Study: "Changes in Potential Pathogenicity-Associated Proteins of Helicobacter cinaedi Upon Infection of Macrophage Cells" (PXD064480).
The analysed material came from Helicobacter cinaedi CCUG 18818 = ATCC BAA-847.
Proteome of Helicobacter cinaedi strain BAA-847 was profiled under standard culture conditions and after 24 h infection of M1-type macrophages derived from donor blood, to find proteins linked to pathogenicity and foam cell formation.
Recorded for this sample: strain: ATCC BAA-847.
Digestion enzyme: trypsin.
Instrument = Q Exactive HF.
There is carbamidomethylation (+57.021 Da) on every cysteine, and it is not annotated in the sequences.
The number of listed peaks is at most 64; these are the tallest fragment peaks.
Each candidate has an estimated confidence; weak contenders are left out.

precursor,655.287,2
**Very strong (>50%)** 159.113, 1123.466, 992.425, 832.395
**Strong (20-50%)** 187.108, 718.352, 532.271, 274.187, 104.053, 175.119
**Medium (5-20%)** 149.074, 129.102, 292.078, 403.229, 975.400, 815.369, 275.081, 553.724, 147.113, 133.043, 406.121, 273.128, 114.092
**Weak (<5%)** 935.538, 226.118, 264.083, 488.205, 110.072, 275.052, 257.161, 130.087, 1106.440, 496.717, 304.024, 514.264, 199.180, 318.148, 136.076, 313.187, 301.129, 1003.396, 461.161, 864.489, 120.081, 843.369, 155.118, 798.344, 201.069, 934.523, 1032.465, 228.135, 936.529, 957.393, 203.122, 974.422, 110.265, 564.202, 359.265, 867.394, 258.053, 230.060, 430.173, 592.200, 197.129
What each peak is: y1 +R (175.119), y2 +V (274.187), y3 +E (403.229), y4 +E (532.271), y5 +W (718.352), y6 +N (832.395), y7 +C (992.425), y7^2+ (496.717), y8 +M (1123.466), b2 +SV (187.108), b3 +M (318.148), y2-NH3 (257.161), y4-H2O (514.264), y6-NH3 (815.369), y7-H2O (974.422), y7-NH3 (975.400), y7-NH3^2+ (488.205), y8-NH3 (1106.440), y8-NH3^2+ (553.724), a2 (159.113), int MC-CO (264.083), int CN (275.081), int MC (292.078), int NW (301.129), int MCN (406.121), int NWE (430.173), int CNW (461.161), int MCNW (592.200), immonium M (104.053), immonium C(cam) (133.043)
Hits:
  SVMCNWEEVR - almost certain
Calculated mass: 1308.5591 Da
Bonds covered: 8 of 9
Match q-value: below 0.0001
Protein: Polysaccharide deacetylase (HCBAA847_0894, A0AAI8MIJ1)
Location: 124-133
Protein's organism: Helicobacter cinaedi
Order not shown by the fragments: S1-V2